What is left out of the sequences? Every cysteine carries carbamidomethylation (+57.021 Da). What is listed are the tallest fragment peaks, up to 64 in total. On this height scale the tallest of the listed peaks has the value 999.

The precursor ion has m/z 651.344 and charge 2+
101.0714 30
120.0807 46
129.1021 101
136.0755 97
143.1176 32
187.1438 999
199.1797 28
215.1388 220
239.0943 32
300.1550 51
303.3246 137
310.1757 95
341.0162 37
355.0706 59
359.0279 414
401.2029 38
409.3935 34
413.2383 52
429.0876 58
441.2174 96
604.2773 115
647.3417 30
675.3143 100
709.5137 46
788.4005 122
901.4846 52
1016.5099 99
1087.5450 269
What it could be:
* TLADLIAYMYK [99%]
Chemical formula: C61H96N12O17S; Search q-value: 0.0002; Precursor neutral mass: 1300.673 Da; Residues whose order the peaks leave open: T1-L2, Y10-K11
Explained peaks:
ion	m/z
y2	310.18
y3	441.22
y4	604.28
y5	675.31
y6	788.40
y7	901.48
y8	1016.51
y9	1087.55
b2	215.14
b4	401.20
y1-H2O	129.10
a2	187.14
int LAD	300.16
int LADL	413.24
Y immonium	136.08

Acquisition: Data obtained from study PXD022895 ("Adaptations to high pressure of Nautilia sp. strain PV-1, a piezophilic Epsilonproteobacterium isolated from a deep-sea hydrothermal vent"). The biological material was derived from Nautilia sp. PV-1. Conditions of this sample: strain: PV-1; material: cells; genome: NZ_CP026530. The protease here was trypsin. The instrument in this experiment was Q Exactive HF.